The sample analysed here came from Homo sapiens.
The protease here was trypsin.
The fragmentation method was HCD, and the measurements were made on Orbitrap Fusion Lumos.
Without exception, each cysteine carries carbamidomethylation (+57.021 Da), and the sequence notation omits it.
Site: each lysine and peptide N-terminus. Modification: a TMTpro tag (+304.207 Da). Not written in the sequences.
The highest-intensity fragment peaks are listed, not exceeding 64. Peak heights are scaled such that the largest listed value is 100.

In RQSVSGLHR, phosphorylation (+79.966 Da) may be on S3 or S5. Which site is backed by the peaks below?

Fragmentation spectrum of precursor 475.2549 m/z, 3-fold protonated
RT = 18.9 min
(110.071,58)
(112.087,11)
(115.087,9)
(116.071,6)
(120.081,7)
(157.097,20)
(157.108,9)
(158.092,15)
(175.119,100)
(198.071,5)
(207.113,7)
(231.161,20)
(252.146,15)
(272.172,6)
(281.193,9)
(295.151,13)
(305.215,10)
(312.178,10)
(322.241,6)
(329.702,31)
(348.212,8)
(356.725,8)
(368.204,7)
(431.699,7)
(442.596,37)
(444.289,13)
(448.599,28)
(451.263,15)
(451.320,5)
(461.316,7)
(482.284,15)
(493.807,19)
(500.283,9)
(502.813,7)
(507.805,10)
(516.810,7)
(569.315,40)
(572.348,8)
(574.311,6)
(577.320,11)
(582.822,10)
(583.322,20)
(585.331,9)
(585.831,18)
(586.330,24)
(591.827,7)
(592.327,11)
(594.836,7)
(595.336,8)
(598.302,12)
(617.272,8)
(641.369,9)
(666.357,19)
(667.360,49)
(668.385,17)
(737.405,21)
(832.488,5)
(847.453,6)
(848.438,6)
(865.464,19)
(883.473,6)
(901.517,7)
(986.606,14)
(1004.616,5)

Looking at y5 at 569.315 and y6 at 668.385, the match is with S3, not with S5. Modified at S3: RQS[Phospho]VSGLHR.

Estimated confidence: near certain
Annotated peaks: 110.071 -> imm H; 112.087 -> imm R-NH3; 157.108 -> y1-H2O; 158.092 -> y1-NH3; 175.119 -> y1; 231.161 -> b1^2; 295.151 -> y2-NH3; 305.215 -> tag ion; 312.178 -> y2; 329.702 -> b3-H3PO4^2; 442.596 -> precursor-H3PO4^3; 451.263 -> b6-H3PO4^2; 461.316 -> b1; 482.284 -> y4; 507.805 -> b7-H3PO4^2; 569.315 -> y5; 572.348 -> b2-NH3; 668.385 -> y6; 737.405 -> y7-H3PO4; 865.464 -> y8-H3PO4; 901.517 -> b6-H3PO4